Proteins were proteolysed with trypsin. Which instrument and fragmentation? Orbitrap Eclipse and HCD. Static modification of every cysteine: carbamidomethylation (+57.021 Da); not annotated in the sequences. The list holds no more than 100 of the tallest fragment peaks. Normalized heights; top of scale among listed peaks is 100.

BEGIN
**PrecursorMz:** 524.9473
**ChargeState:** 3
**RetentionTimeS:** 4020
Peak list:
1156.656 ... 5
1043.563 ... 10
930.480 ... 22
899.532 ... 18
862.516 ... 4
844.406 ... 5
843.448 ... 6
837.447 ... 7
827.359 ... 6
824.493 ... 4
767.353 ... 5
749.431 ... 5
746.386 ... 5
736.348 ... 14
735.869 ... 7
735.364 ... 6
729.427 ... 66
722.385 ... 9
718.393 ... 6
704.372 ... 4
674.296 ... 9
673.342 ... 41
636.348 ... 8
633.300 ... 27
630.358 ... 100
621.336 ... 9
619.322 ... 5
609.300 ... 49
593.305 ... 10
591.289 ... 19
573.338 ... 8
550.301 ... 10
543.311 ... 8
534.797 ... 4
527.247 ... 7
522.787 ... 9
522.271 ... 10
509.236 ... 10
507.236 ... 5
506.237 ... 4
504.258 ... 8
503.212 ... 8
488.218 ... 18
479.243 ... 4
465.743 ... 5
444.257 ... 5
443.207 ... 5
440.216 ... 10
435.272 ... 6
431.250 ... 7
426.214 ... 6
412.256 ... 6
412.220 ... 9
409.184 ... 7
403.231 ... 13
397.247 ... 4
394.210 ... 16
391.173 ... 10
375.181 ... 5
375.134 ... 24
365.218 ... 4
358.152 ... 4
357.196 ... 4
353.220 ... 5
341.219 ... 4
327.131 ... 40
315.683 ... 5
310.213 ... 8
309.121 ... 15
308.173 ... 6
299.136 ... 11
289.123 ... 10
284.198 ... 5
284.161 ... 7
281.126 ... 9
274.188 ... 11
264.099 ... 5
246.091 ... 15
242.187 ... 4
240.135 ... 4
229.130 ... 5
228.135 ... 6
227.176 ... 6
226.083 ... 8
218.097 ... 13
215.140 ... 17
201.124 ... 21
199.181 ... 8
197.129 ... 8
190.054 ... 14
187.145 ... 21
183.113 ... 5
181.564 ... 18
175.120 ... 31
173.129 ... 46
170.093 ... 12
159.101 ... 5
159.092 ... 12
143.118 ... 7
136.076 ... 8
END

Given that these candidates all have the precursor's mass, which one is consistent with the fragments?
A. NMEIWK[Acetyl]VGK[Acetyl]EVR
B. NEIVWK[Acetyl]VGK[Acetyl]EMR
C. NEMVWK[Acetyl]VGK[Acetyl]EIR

A, sequence NMEIWK[Acetyl]VGK[Acetyl]EVR.

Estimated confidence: 90%
Fragment ions:
143.118,imm. K(ac)
159.092,imm. W
175.120,y1
218.097,a2
246.091,b2
274.188,y2
315.683,y5²⁺
365.218,y6²⁺
375.134,b3
403.231,y3
488.218,b4
534.797,y8-NH3²⁺
543.311,y8²⁺
573.338,y4
630.358,y5
674.296,b5
729.427,y6
844.406,b6
899.532,y7